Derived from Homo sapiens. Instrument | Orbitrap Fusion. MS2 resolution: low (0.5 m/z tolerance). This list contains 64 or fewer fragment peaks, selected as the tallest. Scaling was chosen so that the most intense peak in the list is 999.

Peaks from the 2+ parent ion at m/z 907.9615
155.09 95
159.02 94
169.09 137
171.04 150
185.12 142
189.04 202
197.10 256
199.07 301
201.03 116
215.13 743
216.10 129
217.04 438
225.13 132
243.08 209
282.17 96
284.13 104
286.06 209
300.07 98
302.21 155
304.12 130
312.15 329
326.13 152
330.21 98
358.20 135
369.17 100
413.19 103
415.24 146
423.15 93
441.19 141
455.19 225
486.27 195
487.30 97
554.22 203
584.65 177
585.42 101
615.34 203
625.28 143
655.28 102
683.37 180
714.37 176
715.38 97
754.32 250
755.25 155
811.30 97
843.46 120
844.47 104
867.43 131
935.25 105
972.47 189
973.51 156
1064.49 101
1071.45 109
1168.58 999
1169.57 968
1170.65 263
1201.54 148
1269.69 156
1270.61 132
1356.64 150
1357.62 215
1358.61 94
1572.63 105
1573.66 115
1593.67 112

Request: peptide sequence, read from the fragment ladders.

Given a precursor m/z of 907.9615 and a charge of 2+, the neutral mass equals 1813.908 Da.

The y ions, taken from the C-terminus, build up from water plus a proton (19.018):
y? 155.09: +136.07 = a stretch of undetermined residues
y? 415.24: +260.15 = a gap that could be E + M, or F + L/I, or L/I + M(+15.99), or P + Y
y? 486.27: +71.03 = A
y? 615.34: +129.07 = E
y? 714.37: +99.03 = V
y? 843.46: +129.09 = E
y? 972.47: +129.01 = E
y? 1071.45: +98.98 = V
y? 1168.58: +97.13 = P
y? 1269.69: +101.11 = T
y? 1356.64: +86.95 = S
y? 1572.63: +215.99 = a gap that could be D + T, or E + S
Difference between MH+ and the last y ion: 242.29 = a gap that could be E + L/I, or K/Q + N

b ladder from the N-terminus, baseline proton = 1.007:
b2 243.08: +242.07 = a gap that could be E + L/I, or K/Q + N
b3 330.21: +87.13 = S

Joining the ladders at b 330.21 and y 1356.64: 129.07 = E

Combined: <242.07>SESTPVEEVEA<260.15><136.07>. These steps give only the mass of each gap.

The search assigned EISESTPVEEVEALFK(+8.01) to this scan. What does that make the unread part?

The gap of 242.07 is EI, calculated 242.127.
The gap of 260.15 is LF, calculated 260.152.
The gap of 136.07 is K(+8.01), calculated 136.109.
Peptide mass: 1813.908 Da (calculated).

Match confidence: firm, 99%
Ion assignments: 155.09 [y1], 215.13 [a2], 225.13 [b2-H2O], 243.08 [b2], 284.13 [y2-H2O], 302.21 [y2 or a3], 312.15 [b3-H2O], 330.21 [b3], 415.24 [y3], 441.19 [b4-H2O], 486.27 [y4], 615.34 [y5], 714.37 [y6], 715.38 [y6 M+1], 843.46 [y7], 972.47 [y8], 1071.45 [y9], 1168.58 [y10], 1269.69 [y11], 1270.61 [y11 M+1], 1356.64 [y12], 1572.63 [y14], 1573.66 [y14 M+1]